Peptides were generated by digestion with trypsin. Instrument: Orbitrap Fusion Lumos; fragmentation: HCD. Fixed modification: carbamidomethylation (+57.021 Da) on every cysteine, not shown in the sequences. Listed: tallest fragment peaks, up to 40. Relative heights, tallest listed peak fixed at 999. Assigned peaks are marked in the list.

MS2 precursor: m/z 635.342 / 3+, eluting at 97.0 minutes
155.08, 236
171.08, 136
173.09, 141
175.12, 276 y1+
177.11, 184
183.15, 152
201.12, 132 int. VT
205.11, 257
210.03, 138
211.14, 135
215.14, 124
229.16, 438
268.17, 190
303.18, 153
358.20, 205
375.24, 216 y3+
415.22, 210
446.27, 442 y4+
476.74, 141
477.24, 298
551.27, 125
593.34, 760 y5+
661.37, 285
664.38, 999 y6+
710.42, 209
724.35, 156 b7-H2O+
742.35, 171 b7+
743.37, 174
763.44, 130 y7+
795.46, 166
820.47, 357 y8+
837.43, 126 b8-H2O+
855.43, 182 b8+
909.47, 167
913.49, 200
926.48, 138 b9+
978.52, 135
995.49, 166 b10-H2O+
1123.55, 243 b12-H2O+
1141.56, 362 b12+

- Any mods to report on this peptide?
  None.

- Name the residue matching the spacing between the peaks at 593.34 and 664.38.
  It works out to 71.04, which fits alanine (A) (residue mass 71.04).

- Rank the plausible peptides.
  ESAFVHAIASAGVAFAVTR, probability 99%